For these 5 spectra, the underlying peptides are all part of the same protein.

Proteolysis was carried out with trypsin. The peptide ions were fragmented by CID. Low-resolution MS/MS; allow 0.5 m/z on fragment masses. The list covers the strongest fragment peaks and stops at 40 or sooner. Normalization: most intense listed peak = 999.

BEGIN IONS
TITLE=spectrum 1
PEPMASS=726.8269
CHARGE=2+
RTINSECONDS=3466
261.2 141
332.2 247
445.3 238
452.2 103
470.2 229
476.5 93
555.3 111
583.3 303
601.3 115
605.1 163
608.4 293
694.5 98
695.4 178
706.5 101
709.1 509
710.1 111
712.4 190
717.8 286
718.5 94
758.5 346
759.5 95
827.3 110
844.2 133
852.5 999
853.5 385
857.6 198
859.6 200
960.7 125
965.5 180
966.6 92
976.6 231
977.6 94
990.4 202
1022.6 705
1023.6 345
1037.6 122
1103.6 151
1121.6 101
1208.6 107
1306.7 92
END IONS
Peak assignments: 261.2 [y2], 332.2 [y3], 445.3 [y4], 470.2 [b5-18], 583.3 [b6-18], 601.3 [b6], 605.1 [y11^2], 608.4 [y5], 712.4 [b7-18], 717.8 [p-18^2], 827.3 [b8-18], 852.5 [y7], 853.5 [y7 iso1], 965.5 [y8], 966.6 [y8 iso1], 990.4 [b9-18], 1022.6 [y9], 1023.6 [y9 iso1], 1103.6 [b10-18], 1121.6 [b10], 1208.6 [y11]
Matches: {"EDGEGLEDYLANK": "99%"}

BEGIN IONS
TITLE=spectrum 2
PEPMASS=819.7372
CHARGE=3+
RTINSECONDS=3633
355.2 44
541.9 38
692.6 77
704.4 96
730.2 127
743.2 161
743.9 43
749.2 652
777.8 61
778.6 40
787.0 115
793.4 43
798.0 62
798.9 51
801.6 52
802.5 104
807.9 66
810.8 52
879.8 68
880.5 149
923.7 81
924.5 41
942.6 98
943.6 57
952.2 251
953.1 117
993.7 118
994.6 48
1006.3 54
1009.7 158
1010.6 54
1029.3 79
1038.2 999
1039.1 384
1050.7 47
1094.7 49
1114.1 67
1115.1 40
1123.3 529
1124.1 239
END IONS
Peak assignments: 541.9 [y9^2], 704.4 [y12^2], 730.2 [y20^3], 743.2 [y21-18^3], 749.2 [y21^3], 777.8 [y13^2], 787.0 [y22^3], 923.7 [y16^2], 952.2 [y17^2], 1009.7 [y18^2], 1038.2 [y19^2], 1094.7 [y20^2], 1114.1 [y21-18^2], 1123.3 [y21^2]
Matches: {"VIGIGDGSGM[Oxidation]FPIDSSIKDYNQK": "99%"}

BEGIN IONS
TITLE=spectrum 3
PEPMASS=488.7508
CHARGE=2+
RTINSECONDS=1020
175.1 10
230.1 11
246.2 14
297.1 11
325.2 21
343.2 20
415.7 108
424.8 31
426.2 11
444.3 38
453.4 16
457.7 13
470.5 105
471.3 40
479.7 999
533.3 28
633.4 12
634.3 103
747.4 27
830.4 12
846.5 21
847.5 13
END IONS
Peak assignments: 230.1 [b3], 325.2 [b4-18], 343.2 [b4], 415.7 [y8-18^2], 424.8 [y8^2], 426.2 [b5-18], 444.3 [b5], 479.7 [p-18^2], 533.3 [y5], 634.3 [y6], 747.4 [y7]
Matches: {"AGTLTEEGAK": "99%"}

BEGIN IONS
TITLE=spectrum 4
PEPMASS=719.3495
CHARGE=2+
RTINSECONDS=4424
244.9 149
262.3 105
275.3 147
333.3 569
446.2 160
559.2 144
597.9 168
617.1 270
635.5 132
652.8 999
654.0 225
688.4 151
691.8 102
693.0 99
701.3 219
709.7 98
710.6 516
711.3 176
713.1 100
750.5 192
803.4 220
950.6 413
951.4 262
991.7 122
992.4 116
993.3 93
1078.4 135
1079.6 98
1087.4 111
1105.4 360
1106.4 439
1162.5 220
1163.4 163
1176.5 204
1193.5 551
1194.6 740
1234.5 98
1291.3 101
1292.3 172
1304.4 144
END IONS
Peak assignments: 244.9 [b2], 262.3 [y2], 333.3 [y3], 446.2 [y4], 559.2 [y5], 617.1 [b5-18], 688.4 [y6], 710.6 [p-18^2], 803.4 [y7], 950.6 [y8], 951.4 [y8 iso1], 992.4 [b8], 993.3 [b8 iso1], 1078.4 [y9], 1079.6 [y9 iso1], 1087.4 [b9-18], 1105.4 [b9], 1176.5 [b10], 1193.5 [y10], 1291.3 [b11]
Matches: {"MLDQFDELIADK": "99%"}

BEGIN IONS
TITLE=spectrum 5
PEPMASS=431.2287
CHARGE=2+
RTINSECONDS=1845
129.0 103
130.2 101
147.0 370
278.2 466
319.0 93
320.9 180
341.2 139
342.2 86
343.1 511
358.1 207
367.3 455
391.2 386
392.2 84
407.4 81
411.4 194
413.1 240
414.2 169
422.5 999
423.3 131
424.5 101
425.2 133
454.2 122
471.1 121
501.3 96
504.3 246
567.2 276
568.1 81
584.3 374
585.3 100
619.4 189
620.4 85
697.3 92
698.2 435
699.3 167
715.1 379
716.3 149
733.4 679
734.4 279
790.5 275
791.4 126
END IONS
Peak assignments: 129.0 [b2], 147.0 [y1], 278.2 [y2], 341.2 [b4-17], 358.1 [b4], 367.3 [y6^2], 391.2 [y3], 392.2 [y3 iso1], 422.5 [p-18^2], 454.2 [b5-17], 471.1 [b5], 504.3 [y4], 567.2 [b6-17], 568.1 [b6-17 iso1], 584.3 [b6], 585.3 [b6 iso1], 619.4 [y5], 620.4 [y5 iso1], 697.3 [b7-18], 715.1 [b7], 716.3 [b7 iso1], 733.4 [y6], 734.4 [y6 iso1], 790.5 [y7], 791.4 [y7 iso1]
Matches: {"AGNDILMK": "99%"}

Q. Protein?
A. Sugar (Pentulose or hexulose) kinase (SAMN02745229_00879, A0A1M5V5E9, Butyrivibrio fibrisolvens).

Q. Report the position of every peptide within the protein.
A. VIGIGDGSGMFPIDSSIKDYNQK (173-195), MLDQFDELIADK (196-207), AGTLTEEGAK (227-236), AGNDILMK (410-417), EDGEGLEDYLANK (476-488).

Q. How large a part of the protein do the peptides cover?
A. Out of 530 residues, 66; that is 12%.